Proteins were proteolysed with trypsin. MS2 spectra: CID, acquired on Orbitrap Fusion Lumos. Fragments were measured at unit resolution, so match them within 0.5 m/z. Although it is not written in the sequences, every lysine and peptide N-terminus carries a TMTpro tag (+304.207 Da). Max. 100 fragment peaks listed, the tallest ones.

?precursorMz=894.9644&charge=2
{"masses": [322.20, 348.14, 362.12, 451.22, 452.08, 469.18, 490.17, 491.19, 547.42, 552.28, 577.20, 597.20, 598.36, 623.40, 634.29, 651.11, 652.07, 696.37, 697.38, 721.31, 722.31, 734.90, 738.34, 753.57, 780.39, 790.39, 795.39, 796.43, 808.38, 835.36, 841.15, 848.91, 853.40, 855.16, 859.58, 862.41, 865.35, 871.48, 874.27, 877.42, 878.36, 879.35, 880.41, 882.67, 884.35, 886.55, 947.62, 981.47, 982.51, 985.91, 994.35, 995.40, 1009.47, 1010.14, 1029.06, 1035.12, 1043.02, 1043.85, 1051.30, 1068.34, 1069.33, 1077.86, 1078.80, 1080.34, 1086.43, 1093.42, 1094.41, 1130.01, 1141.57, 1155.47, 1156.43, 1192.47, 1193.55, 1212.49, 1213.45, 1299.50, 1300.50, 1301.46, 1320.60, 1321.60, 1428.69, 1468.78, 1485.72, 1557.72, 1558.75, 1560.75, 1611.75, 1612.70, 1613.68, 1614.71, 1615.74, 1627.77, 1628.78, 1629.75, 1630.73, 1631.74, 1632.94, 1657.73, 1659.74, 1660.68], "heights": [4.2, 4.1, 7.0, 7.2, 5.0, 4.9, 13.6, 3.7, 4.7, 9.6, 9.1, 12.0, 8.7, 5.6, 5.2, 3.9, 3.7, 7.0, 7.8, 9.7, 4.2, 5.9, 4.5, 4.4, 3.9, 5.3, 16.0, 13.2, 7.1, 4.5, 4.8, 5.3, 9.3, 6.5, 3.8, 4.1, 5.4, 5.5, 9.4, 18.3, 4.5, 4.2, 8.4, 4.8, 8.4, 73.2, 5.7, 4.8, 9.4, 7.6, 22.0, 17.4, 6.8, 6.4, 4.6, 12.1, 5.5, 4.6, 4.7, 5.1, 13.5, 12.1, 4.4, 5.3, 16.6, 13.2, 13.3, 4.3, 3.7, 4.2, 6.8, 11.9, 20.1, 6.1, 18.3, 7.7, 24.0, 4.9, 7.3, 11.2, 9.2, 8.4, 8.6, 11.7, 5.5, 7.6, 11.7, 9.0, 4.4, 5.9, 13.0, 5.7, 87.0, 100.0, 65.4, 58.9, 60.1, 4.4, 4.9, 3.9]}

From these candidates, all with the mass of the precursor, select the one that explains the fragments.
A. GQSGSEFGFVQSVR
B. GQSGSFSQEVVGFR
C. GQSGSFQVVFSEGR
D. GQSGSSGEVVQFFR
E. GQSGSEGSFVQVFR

Answer: D
Matched b and y fragment ions: 12 for A, 11 for B, 12 for C, 22 for D and 15 for E.

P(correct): 99%
Assignments:
- y(2), 322.20
- b(1), 362.12
- y(3)-H2O, 451.22
- y(3), 469.18
- b(2), 490.17
- b(3), 577.20
- y(4), 597.20
- b(4), 634.29
- y(5), 696.37
- b(5), 721.31
- b(5) iso1, 722.31
- a(6), 780.39
- b(6)-H2O, 790.39
- y(6), 795.39
- b(6), 808.38
- b(7), 865.35
- y(8), 981.47
- b(8), 994.35
- b(8) iso1, 995.40
- y(9), 1068.34
- b(9), 1093.42
- y(10), 1155.47
- b(10), 1192.47
- y(11), 1212.49
- y(12), 1299.50
- b(11), 1320.60
- b(13), 1614.71